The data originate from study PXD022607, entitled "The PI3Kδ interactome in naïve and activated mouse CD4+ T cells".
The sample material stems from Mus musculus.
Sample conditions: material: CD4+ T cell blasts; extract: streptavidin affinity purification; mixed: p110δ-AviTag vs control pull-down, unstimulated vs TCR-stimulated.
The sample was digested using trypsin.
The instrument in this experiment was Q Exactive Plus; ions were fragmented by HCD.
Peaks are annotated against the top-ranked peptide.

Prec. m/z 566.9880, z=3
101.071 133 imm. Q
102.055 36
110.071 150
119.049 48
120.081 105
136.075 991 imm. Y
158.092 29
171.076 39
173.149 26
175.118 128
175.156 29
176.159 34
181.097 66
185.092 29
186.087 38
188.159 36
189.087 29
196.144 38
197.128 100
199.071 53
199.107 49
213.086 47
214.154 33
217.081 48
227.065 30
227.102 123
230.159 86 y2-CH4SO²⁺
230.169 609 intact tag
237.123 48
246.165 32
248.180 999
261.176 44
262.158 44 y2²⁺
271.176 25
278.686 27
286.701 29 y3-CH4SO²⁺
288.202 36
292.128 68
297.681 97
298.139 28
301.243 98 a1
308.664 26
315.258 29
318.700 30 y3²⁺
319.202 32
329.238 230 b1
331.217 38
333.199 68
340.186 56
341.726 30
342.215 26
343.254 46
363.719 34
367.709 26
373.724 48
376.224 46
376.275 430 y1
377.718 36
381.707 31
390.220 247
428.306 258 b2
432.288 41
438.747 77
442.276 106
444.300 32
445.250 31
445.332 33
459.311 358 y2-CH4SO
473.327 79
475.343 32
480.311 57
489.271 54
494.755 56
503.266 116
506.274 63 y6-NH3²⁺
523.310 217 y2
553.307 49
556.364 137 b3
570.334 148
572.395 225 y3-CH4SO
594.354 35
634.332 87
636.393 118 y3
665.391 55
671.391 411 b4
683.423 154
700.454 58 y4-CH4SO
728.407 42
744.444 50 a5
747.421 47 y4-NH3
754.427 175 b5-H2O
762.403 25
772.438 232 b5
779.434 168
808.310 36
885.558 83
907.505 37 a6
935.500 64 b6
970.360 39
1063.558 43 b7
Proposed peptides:
1. [+229.1629]-VVQDTYQIM[+15.9949]K[+229.1629] 99%
Mods: a TMT 6/10/11-plex tag on the N-terminus, oxidation on M9 and a TMT 6/10/11-plex tag on K10; Monoisotopic mass: 1697.9428 Da; Bond coverage: 9 of 9; Measured neutral mass: 1697.942 Da